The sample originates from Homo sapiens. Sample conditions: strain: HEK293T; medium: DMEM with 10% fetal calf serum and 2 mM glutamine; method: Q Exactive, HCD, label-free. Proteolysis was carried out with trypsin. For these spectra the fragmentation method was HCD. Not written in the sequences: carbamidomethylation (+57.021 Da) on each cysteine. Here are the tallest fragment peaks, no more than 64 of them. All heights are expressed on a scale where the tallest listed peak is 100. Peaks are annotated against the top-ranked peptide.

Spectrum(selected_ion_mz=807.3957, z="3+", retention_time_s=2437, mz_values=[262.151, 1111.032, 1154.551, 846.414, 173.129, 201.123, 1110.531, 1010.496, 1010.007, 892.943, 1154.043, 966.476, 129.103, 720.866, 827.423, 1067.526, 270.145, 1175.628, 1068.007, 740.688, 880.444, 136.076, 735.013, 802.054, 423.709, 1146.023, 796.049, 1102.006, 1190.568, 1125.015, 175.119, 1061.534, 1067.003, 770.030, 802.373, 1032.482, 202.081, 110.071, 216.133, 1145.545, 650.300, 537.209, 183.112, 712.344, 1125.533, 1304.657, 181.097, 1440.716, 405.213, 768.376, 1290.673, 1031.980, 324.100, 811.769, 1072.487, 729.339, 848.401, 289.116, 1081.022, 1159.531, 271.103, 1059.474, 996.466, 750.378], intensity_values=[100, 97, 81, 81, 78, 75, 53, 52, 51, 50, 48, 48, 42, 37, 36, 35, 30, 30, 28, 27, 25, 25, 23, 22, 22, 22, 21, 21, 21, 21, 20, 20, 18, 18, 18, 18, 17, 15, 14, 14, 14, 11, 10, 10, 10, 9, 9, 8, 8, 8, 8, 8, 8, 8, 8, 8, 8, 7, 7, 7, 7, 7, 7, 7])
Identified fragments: 175.119 y1 +R | 262.151 y2 +S | 537.209 y4 +CD | 846.414 y7 +PVI | 423.709 y7^2 | 1061.534 y9 +SK | 1440.716 y12 +HLE | 720.866 y12^2 | 827.423 y14^2 +NV | 892.943 y15^2 +M | 966.476 y16^2 +F | 1110.531 y19^2 +SNS | 740.688 y19^3 | 1154.043 y20^2 +S | 201.123 b2 +IS | 1102.006 y19-NH3^2 | 183.112 b2-H2O | 270.145 b3-H2O | 173.129 a2 | 202.081 int SN | 216.133 int SK | 271.103 int SSN-H2O | 289.116 int SSN | 110.071 imm H | 1111.032 y19^2 13C | 1154.551 y20^2 13C
Best hit: ISSNSFMNVHLESKPVICDSR (99%)
Backbone bonds with an ion: 11 of 20 | Protein match: Histone-lysine N-methyltransferase SETD2 (SETD2, Q9BYW2) | Position in protein: 819-839 | Neutral mass: 2419.165 Da | Order not fixed by the main ion series: S3-S5, N8-V9, H10-E12, S13-K14, P15-I17, C18-D19